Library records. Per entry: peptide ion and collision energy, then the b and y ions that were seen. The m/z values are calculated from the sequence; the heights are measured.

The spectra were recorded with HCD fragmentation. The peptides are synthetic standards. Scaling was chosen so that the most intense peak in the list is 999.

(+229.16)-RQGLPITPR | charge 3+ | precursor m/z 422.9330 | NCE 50
175.119 999 y_1
193.639 250 b_1²⁺
257.669 120 b_2²⁺
272.172 649 y_2
286.179 539 b_3²⁺
342.721 250 b_4²⁺
373.219 180 y_3
386.271 599 b_1
391.248 160 b_5²⁺
486.303 220 y_4
498.314 150 b_7²⁺
514.330 80 b_2
571.351 190 b_3
583.356 200 y_5
684.435 90 b_4
753.462 10 y_7
781.488 10 b_5

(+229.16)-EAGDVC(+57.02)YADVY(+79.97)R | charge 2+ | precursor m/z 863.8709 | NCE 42
175.119 639 y_1
359.213 599 b_1
418.149 150 y_2
430.250 160 b_2
487.271 120 b_3
517.217 739 y_3
602.298 999 b_4
632.244 100 y_4
701.367 300 b_5
703.281 100 y_5
861.397 310 b_6
866.344 80 y_6
1024.461 70 b_7
1026.375 40 y_7
1095.498 40 b_8
1125.443 150 y_8
1210.525 170 b_9
1297.492 40 y_10
1368.529 60 y_11

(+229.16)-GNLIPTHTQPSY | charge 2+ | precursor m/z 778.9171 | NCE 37
182.081 50 y_1
269.113 90 y_2
287.192 30 b_1
366.166 100 y_3
401.235 200 b_2
481.785 40 b_7²⁺
514.319 739 b_3
532.309 70 b_8²⁺
596.338 20 b_9²⁺
627.403 999 b_4
724.456 40 b_5
732.331 10 y_6
825.503 300 b_6
962.562 30 b_7
1063.610 10 b_8

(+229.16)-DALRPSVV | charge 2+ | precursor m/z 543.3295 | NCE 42
118.086 113 y_1
217.155 227 y_2
304.187 41 y_3
343.213 793 b_4²⁺
345.197 679 b_1
371.235 10 y_7²⁺
391.740 103 b_5²⁺
401.239 381 y_4
416.234 999 b_2
435.256 258 b_6²⁺
484.790 155 b_7²⁺
529.318 762 b_3
557.341 62 y_5
670.425 82 y_6
685.419 51 b_4
741.462 741 y_7
782.472 21 b_5
869.504 10 b_6

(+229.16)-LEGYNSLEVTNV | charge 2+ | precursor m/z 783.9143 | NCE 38
118.086 20 y_1
232.129 240 y_2
333.177 90 y_3
343.254 210 b_1
472.297 270 b_2
529.318 310 b_3
674.372 20 y_6
692.382 509 b_4
806.425 649 b_5
875.447 500 y_8
893.457 999 b_6
1006.541 380 b_7
1135.583 579 b_8
1234.652 70 b_9

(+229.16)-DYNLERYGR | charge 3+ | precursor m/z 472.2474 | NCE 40
175.119 579 y_1
198.106 20 y_3²⁺
232.140 210 y_2
276.156 250 y_4²⁺
340.677 40 y_5²⁺
345.197 999 b_1
395.204 529 y_3
397.219 80 y_6²⁺
454.241 80 y_7²⁺
508.260 789 b_2
510.769 70 b_6²⁺
535.773 699 y_8²⁺
551.305 50 y_4
592.301 10 b_7²⁺
620.812 70 b_8²⁺
622.303 969 b_3
680.347 30 y_5
735.387 160 b_4
793.432 20 y_6
864.430 80 b_5
907.474 10 y_7

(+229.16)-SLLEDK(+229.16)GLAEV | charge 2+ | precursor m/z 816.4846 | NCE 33
317.202 290 b_1
430.286 240 b_2
543.370 220 b_3
572.853 200 b_6²⁺
601.363 260 b_7²⁺
657.905 749 b_8²⁺
672.413 220 b_4
693.424 729 b_9²⁺
757.945 999 b_10²⁺
787.440 639 b_5
845.529 539 y_6
960.556 140 y_7
1089.599 100 y_8
1202.683 100 y_9
1315.767 60 y_10

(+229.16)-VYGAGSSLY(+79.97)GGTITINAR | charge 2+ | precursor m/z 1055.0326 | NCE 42
175.119 549 y_1
246.156 240 y_2
329.239 999 b_1
360.199 200 y_3
473.283 140 y_4
492.302 240 b_2
549.323 270 b_3
574.331 180 y_5
620.361 170 b_4
677.382 170 b_5
687.415 60 y_6
764.414 120 b_6
851.446 230 b_7
902.505 120 y_9
964.530 110 b_8

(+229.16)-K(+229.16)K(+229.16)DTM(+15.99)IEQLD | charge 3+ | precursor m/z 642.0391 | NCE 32
134.045 225 y_1
247.129 525 y_2
294.218 25 b_1²⁺
375.187 75 y_3
472.847 50 b_2²⁺
530.360 825 b_3²⁺
580.884 125 b_4²⁺
587.428 25 b_1
654.402 375 b_5²⁺
710.944 200 b_6²⁺
775.465 999 b_7²⁺
839.494 900 b_8²⁺

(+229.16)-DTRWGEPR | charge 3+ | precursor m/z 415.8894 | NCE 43
136.589 10 y_2²⁺
175.119 599 y_1
272.172 999 y_2
301.677 120 b_3²⁺
345.197 689 b_1
394.716 10 b_4²⁺
400.712 30 y_6²⁺
401.214 70 y_3
423.227 110 b_5²⁺
446.245 90 b_2
451.236 300 y_7²⁺
458.236 400 y_4
487.748 80 b_6²⁺
644.315 250 y_5

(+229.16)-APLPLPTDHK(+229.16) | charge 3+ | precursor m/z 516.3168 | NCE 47
257.171 170 y_2²⁺
301.207 609 b_1
314.684 50 y_3²⁺
365.208 40 y_4²⁺
376.276 370 y_1
398.260 230 b_2
413.735 30 y_5²⁺
511.344 999 b_3
513.335 310 y_2
608.397 20 b_4
628.362 40 y_3
721.481 30 b_5
729.409 30 y_4
826.462 40 y_5

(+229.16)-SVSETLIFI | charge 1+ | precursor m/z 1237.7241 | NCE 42
279.170 20 y_2
317.202 849 b_1
416.271 460 b_2
503.303 500 b_3
632.345 999 b_4
733.393 679 b_5
846.477 130 b_6

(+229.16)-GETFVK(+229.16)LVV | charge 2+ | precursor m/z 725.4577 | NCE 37
287.192 70 b_1
416.234 180 b_2
517.282 110 b_3
560.842 999 b_6²⁺
617.384 909 b_7²⁺
664.350 290 b_4
666.918 729 b_8²⁺
687.497 210 y_4
763.419 290 b_5
786.565 60 y_5
933.633 80 y_6
1034.681 110 y_7